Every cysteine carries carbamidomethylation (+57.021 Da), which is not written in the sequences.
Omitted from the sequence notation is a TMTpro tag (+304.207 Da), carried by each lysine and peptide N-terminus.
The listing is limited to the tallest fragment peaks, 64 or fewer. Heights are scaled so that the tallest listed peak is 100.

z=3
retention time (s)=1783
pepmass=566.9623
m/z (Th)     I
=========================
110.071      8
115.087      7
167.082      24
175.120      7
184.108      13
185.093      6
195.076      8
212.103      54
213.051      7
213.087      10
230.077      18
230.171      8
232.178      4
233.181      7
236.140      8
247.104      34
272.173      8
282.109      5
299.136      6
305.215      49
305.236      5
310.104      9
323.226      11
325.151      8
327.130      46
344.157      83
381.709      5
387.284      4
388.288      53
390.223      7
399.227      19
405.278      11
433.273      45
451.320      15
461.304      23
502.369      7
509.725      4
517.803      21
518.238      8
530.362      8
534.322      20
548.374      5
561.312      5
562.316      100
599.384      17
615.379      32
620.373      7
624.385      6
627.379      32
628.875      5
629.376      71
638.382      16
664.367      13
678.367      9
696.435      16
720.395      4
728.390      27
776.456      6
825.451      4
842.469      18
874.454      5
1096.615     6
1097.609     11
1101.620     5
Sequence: QEPS[Phospho]PKPNN [very strong, 99%]
PTMs: phosphorylation on S4; Precursor mass error: +0.9 ppm; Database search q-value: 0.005; Protein: Cleavage and polyadenylation specificity factor subunit 7 (CPSF7, Q8N684); Position in protein: 57-65
Annotated peaks:
b2	562.32
y3	344.16
b6-H3PO4 2+	629.38
PN internal	212.10
tag ion	305.22
y3-NH3	327.13
b1	433.27
y2	247.10
b4-H3PO4	728.39
a2	534.32
y2-NH3	230.08
PN-CO internal	184.11
a1	405.28
b6 2+	678.37
PK internal	530.36
PK-CO internal	502.37
y4	776.46
b5-H3PO4	825.45

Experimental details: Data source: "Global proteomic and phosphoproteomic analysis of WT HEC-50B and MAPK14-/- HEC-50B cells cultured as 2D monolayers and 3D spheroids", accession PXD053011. The material is from Homo sapiens. Enzymatic digestion was performed using trypsin. Peptides were fragmented with HCD and the spectra were recorded on Orbitrap Exploris 480.